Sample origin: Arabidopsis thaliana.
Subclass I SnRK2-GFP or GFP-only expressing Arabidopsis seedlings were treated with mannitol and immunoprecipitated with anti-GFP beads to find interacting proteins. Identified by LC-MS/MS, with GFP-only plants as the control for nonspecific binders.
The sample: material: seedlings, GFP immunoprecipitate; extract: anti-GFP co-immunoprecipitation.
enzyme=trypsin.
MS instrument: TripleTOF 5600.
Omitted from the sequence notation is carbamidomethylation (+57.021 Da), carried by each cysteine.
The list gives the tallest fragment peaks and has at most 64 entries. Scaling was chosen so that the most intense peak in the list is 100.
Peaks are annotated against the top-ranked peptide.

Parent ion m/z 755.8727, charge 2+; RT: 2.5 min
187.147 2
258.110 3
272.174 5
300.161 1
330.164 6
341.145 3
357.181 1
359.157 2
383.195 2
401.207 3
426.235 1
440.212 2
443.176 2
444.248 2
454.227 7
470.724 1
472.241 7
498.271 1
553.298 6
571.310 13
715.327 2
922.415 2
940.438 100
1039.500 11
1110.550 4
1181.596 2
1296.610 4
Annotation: y(8) (940.44) | b(6) (571.31) | y(9) (1039.50) | b(5)-18 (454.23) | b(5) (472.24) | b(3) (330.16) | b(6)-18 (553.30) | y(2) (272.17) | y(10) (1110.55) | y(12) (1296.61) | b(4) (401.21) | int(DAA) (258.11) | int(PQGC) (443.18) | y(11) (1181.60) | y(6) (715.33) | b(4)-18 (383.20) | y(8)-18 (922.42) | a(2) (187.15) | a(5) (444.25) | y(4) (498.27) | y(8)(2+) (470.72) | int(DAAV) (357.18)
Proposed sequence: TLDAAVPQGCPEPR, probability 99%
Calculated monoisotopic mass: 1509.7246 Da
Matched intensity: 95%
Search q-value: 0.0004
Observed mass: 1509.731 Da
Order not shown by the fragments: T1-L2, P7-Q8, G9-C10, P11-E12, P13-R14